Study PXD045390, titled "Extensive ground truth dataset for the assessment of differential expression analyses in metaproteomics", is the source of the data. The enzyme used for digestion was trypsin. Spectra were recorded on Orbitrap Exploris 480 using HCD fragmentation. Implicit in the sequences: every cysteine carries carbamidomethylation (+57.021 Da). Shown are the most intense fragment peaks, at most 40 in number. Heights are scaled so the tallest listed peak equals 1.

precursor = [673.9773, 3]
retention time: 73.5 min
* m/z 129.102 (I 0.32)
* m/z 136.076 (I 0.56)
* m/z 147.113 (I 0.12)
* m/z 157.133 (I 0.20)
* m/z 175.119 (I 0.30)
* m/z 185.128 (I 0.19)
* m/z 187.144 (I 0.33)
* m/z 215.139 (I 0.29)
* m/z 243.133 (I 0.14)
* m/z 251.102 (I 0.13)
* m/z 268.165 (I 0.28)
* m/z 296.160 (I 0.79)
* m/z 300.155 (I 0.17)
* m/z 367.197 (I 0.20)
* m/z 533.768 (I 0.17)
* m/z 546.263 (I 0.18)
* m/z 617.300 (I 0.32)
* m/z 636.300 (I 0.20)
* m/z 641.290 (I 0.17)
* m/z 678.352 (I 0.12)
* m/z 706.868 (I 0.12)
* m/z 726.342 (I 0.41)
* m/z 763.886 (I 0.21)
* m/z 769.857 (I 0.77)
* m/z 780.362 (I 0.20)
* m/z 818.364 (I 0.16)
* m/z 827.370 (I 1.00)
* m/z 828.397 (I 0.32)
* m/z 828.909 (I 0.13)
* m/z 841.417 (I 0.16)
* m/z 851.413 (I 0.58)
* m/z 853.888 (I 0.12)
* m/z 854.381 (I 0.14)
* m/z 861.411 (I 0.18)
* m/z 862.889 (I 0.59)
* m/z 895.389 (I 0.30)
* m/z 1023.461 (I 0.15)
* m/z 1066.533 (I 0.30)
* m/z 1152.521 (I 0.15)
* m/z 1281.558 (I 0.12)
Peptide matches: {"(-17.03)-QALADSGLEEKDYAQNER": "tentative", "(-17.03)-QAIADSGLEEKDYAQNER": "tentative"}
These differ only by I and L, which have the same mass.
Observed mass: 2018.910 Da
Assigned peaks (best match): 175.119 -> y1 | 546.263 -> y4 | 617.300 -> y5 | 780.362 -> y6 | 895.389 -> y7 | 1152.521 -> y9 | 1281.558 -> y10 | 641.290 -> y10++ | 726.342 -> y12++ | 769.857 -> y13++ | 827.370 -> y14++ | 862.889 -> y15++ | 296.160 -> b3 | 367.197 -> b4 | 818.364 -> y14-H2O++ | 853.888 -> y15-H2O++ | 854.381 -> y15-NH3++ | 268.165 -> a3 | 157.133 -> int(AL-CO) | 185.128 -> int(AL) | 215.139 -> int(LE-CO) | 243.133 -> int(LE) | 300.155 -> int(LAD) | 136.076 -> imm Y